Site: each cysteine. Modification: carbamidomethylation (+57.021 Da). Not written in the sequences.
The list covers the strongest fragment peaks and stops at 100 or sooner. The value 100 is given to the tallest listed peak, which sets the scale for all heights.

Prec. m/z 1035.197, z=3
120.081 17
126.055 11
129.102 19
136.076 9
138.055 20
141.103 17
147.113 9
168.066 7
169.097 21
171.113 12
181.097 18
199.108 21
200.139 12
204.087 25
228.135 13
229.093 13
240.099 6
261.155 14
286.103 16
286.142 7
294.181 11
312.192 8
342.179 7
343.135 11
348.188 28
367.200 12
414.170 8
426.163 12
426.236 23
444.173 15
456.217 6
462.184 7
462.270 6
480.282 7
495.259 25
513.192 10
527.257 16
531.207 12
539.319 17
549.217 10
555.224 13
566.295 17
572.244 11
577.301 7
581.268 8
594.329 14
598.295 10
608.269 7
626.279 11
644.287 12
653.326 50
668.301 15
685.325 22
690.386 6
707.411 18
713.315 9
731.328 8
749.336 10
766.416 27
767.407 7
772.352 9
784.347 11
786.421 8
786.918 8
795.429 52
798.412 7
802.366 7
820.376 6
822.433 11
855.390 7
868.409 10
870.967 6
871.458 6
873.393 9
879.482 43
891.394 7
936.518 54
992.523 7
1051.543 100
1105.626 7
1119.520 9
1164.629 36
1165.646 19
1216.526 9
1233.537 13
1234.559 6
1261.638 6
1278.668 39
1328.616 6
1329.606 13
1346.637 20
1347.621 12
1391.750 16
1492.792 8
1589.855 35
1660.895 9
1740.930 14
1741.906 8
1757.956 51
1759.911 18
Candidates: {"DSTSASLSAANNNIPAPTLNLN(+0.98)GLISAFSNK": "99%"}
Mods: deamidation on N22
Explained intensity: 70%
Bonds covered: 22 of 30
Ion assignments: [(120.08, "imm(F)"), (129.10, "y1-H2O"), (141.10, "internal PA-CO"), (147.11, "y1"), (169.10, "internal PA"), (171.11, "internal GL"), (181.10, "internal PT-H2O"), (199.11, "internal PT"), (200.14, "internal NI-CO"), (228.14, "internal NI"), (229.09, "internal NN"), (261.16, "y2"), (286.10, "b3-H2O"), (286.14, "internal LN(+0.98)G"), (294.18, "internal PTL-H2O"), (312.19, "internal PTL"), (342.18, "internal NNI"), (343.14, "internal NNN"), (348.19, "y3"), (367.20, "internal PAPT"), (426.24, "internal PTLN"), (444.17, "b5-H2O"), (456.22, "internal NNNI"), (462.18, "b5"), (480.28, "internal PAPTL"), (495.26, "y4"), (531.21, "b6-H2O"), (539.32, "internal PTLNL"), (549.22, "b6"), (566.30, "y5"), (594.33, "internal PAPTLN"), (644.29, "b7-H2O"), (653.33, "y6"), (731.33, "b8-H2O"), (749.34, "b8"), (766.42, "y7"), (786.42, "y15-H2O^2+"), (786.92, "y15-NH3^2+"), (795.43, "y15^2+"), (802.37, "b9-H2O"), (820.38, "b9"), (822.43, "y16-NH3^2+"), (870.97, "y17-NH3^2+"), (873.39, "b10-H2O"), (891.39, "b10"), (936.52, "y9"), (1051.54, "y10"), (1164.63, "y11"), (1216.53, "b13-NH3"), (1233.54, "b13"), (1261.64, "y12-NH3"), (1278.67, "y12"), (1328.62, "b14-H2O"), (1329.61, "b14-NH3"), (1346.64, "b14"), (1391.75, "y13"), (1492.79, "y14"), (1589.86, "y15"), (1660.90, "y16"), (1740.93, "y17-NH3"), (1757.96, "y17")]

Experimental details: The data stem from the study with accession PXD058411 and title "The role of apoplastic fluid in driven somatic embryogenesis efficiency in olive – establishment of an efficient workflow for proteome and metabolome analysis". The sample under study is from Olea europaea subsp. europaea. The study develops a workflow to analyse proteins and metabolites secreted by olive embryogenic cultures into their liquid conditioned medium, to explore factors affecting somatic embryogenesis competence. Secreted proteins were concentrated by lyophilization, precipitated, and identified by LC-MS/MS, while metabolites were profiled by NMR against fresh control medium. Sample details: strain: cultivar Galega vulgar, embryogenic line; material: conditioned culture medium (secretome). Digested with trypsin. Recorded on Orbitrap Exploris 240.